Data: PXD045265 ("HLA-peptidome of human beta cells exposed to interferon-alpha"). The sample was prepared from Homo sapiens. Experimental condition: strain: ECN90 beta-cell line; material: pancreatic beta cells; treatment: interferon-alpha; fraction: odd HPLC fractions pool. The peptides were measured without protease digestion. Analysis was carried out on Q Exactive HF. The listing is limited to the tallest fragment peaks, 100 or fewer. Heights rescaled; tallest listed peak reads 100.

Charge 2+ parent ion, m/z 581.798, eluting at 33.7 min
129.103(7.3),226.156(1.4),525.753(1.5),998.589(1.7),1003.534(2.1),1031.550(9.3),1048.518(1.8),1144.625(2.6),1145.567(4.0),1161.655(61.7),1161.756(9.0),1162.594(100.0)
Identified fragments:
precursor: 1162.594
Rank 1: REIVETERM, possible, 60%; or none of these, possible, 40%